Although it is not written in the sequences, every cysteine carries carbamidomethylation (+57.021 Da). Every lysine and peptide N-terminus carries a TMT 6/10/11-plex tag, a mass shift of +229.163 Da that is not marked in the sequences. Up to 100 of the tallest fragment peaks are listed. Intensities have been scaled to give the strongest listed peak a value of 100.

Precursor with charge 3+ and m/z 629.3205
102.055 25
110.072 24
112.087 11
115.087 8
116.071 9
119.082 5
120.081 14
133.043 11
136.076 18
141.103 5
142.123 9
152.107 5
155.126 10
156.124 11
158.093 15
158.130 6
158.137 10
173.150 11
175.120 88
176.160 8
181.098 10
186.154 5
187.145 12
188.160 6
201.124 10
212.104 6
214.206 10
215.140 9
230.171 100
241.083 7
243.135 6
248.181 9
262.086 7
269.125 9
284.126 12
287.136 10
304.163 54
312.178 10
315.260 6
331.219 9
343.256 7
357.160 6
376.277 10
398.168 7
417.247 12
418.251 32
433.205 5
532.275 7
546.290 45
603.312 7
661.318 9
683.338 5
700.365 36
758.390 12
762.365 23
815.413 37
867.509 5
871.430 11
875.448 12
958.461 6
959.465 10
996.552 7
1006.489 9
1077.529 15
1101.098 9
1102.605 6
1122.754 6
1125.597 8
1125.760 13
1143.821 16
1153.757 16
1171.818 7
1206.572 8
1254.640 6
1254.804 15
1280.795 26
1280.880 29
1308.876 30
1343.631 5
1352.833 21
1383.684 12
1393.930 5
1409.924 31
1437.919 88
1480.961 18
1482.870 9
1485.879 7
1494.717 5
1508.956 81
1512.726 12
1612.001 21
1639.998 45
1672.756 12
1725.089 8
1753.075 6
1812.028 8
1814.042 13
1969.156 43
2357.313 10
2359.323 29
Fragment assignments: y1+ +R 175.12; y2+ +E 304.16; y3+ +L 417.25; y4+ +D 532.28; y5+ +A 603.31; y6+ +P 700.37; y8+ +GN 871.43; y9+ +S 958.46; b1+ +T 331.22; b2+ +S 418.25; b5+ +PNE 758.39; b6+ +G 815.41; y1-NH3+ 158.09; y2-NH3+ 287.14; y6-NH3+ 683.34; int GNP 269.13; int PAD 284.13; int PNEG 398.17; Imm-E 102.06; Imm-R-NH3 112.09; intact tag 230.17
Suggested sequence: TSPNEGLSGNPADLER 0.99
PTMs: only the fixed ones; Theoretical neutral mass: 1884.9380 Da; Precursor mass error: +0.9 ppm; Bond coverage: 12 of 15; Residues the ladder does not order: P3-E5, G9-N10

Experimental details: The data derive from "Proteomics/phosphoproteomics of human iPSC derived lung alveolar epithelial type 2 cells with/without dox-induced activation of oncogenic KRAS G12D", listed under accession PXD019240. organism=Homo sapiens. Conditions of this sample: strain: iPSC line with NKX2-1 GFP and SFTPC tdTomato reporters; material: iPSC-derived alveolar epithelial type 2 cells; genotype: doxycycline-inducible KRAS G12D in AAVS1; extract: whole proteome; tmt mix: doxycycline vs vehicle. Proteolysis was carried out with trypsin. MS/MS acquired on Q Exactive HF-X. Where isotope peaks gave a fragment's charge, it was converted to its singly charged m/z.